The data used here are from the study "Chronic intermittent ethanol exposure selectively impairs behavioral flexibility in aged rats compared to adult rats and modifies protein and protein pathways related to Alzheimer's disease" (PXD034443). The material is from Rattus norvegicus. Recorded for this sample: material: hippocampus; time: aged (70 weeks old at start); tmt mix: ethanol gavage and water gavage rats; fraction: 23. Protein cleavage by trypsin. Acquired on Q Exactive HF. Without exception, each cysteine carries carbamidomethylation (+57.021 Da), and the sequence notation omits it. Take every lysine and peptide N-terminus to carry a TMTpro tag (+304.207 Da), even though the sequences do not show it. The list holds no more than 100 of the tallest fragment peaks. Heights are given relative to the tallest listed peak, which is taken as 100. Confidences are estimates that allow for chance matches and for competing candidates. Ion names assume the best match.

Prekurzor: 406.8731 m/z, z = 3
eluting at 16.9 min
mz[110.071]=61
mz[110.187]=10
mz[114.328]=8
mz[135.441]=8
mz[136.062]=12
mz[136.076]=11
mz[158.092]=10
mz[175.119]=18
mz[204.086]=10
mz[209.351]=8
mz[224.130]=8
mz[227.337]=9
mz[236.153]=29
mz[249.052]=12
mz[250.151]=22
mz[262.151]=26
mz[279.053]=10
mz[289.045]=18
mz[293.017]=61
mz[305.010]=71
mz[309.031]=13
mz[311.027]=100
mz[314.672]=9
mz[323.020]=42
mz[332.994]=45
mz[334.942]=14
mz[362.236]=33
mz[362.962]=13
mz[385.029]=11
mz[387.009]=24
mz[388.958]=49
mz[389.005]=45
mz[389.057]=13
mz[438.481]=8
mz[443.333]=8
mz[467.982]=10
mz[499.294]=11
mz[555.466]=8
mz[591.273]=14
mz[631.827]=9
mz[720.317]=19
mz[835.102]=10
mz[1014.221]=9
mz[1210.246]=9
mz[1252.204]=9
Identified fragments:
* 175.119 = y1+ +R
* 262.151 = y2+ +S
* 591.273 = y5+ +AEE
* 720.317 = y6+ +E
* 362.236 = b1+ +G
* 499.294 = b2+ +H
* 250.151 = b2++
* 314.672 = b3++ +E
* 158.092 = y1-NH3+
* 110.071 = imm H
Peptide call: GHEAEESR (secure, 98%)
Calculated monoisotopic mass: 1217.5961 Da | Matched intensity: 23% | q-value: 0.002 | Protein: Oxysterol-binding protein (Osbp, D4A9D8) | Organism: Rattus norvegicus